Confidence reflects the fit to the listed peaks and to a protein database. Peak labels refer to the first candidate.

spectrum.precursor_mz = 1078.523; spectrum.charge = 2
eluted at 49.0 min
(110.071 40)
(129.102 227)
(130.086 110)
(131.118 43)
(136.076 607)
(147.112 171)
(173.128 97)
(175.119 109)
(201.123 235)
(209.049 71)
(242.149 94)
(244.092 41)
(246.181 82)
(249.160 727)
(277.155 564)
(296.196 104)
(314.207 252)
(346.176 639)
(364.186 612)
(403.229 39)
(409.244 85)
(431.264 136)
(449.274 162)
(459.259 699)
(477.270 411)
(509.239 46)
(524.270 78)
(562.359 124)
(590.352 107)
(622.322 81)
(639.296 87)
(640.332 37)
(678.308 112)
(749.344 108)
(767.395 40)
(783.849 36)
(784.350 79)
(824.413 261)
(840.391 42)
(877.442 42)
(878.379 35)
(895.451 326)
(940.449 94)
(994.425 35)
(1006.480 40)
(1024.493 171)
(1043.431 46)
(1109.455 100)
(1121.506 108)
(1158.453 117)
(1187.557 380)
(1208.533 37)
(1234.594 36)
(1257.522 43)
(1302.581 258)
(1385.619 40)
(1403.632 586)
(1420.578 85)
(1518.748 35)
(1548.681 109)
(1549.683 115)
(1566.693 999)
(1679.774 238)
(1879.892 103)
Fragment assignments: 129.102 (y1-H2O), 130.086 (y1-NH3), 136.076 (imm. Y), 147.112 (y1), 173.128 (IS-CO internal), 201.123 (IS internal), 246.181 (y2), 249.160 (a2), 277.155 (b2), 296.196 (ISL-H2O internal), 314.207 (ISL internal), 346.176 (b3-H2O), 364.186 (b3), 409.244 (y3), 449.274 (a4), 459.259 (b4-H2O), 477.270 (b4), 524.270 (y4), 562.359 (a5), 590.352 (b5), 639.296 (y5), 767.395 (y6), 783.849 (y13^2+), 824.413 (y7), 840.391 (y14^2+), 877.442 (y8-H2O), 895.451 (y8), 940.449 (y16^2+), 1006.480 (y9-H2O), 1024.493 (y9), 1187.557 (y10), 1302.581 (y11), 1385.619 (y12-H2O), 1403.632 (y12), 1548.681 (y13-H2O), 1549.683 (y13-H2O isotope), 1566.693 (y13), 1679.774 (y14), 1879.892 (y16)
Call: YISLIYTN(deam)YEAGKDDYVK, probability 99%
PTMs: deamidation on N8
Molecular formula: C100H146N20O33
Monoisotopic mass: 2155.0361 Da
Intensity explained: 85%
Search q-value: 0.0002
Species: Homo sapiens
Stretches of unproven order: Y1-I2

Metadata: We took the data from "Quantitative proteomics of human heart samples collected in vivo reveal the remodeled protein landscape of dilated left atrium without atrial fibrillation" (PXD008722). Species: Homo sapiens. Sample conditions: material: right atrium biopsy; clinical group: mitral valve regurgitation; fraction: 10. Protease: trypsin. Fragmentation was carried out by HCD, with Q Exactive as the instrument.